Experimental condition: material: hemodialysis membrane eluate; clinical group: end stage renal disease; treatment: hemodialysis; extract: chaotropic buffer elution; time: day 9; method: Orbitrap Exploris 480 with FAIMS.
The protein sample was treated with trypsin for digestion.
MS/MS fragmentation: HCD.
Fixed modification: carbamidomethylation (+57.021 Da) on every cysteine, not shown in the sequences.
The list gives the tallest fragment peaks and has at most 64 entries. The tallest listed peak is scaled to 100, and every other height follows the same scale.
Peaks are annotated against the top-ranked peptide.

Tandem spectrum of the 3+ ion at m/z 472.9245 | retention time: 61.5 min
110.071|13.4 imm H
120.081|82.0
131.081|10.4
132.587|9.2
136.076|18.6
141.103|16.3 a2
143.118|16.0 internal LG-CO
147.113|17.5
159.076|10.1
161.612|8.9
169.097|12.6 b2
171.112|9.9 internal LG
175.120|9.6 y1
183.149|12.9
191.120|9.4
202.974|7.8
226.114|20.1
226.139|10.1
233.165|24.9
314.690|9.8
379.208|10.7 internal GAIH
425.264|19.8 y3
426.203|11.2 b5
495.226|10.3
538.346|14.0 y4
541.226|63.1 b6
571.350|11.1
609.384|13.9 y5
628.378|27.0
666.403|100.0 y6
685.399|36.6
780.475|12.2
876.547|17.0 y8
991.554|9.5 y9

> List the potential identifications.
  PAGAEDPLGAIHLR (confidence 0.99)

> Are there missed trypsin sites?
There are none.

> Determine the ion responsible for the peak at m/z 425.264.
The ion observed at m/z 425.264 is y3. It represents the last 3 residues (HLR), charge 1+.

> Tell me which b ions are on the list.
b2, b5 and b6.

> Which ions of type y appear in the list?
y1, y3, y4, y5, y6, y8 and y9.